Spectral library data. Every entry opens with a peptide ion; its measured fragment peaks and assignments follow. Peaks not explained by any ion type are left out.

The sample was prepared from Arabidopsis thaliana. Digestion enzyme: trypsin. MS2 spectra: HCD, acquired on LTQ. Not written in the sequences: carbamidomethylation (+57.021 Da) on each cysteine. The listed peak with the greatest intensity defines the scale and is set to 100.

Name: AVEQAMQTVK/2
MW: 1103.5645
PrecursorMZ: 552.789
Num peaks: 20
101.071 8 immonium Q
102.055 8 immonium E
129.102 26 y1-H2O
130.086 12 y1-NH3
143.118 100 a2
147.112 34 y1
171.112 50 b2
246.181 5 y2
300.154 5 b3
347.228 12 y3
394.212 4 y7-H2O++
457.277 3 y4-H2O
458.258 5 y4-NH3
475.282 14 y4
543.786 3 precursor-H2O++
606.327 16 y5
677.364 28 y6
788.397 8 y7-NH3
805.420 13 y7
934.467 28 y8
Conf.: 0.99

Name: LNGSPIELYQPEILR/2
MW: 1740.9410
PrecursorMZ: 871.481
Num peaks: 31
136.075 23 immonium Y
175.119 19 y1
200.139 9 a2
211.109 12 b2-NH3
228.134 48 b2
241.093 10 internal NGS-H2O
259.104 11 internal NGS
267.145 9 b3-H2O
285.155 31 b3
288.202 13 y2
340.187 48 internal PIE
354.176 28 b4-H2O
355.161 8 b4-NH3
355.198 7 internal GSPI
372.185 18 b4
401.285 10 y3
451.230 7 b5-H2O
452.209 11 b5-NH3
453.271 22 internal PIEL
469.239 9 b5
627.382 100 y5
685.887 34 y11++
694.343 7 b7-NH3
738.417 6 y6-NH3
744.396 8 internal PIELYQ
755.439 46 y6
918.503 86 y7
1031.588 56 y8
1160.632 68 y9
1273.724 16 y10
1370.767 96 y11
Conf.: 0.99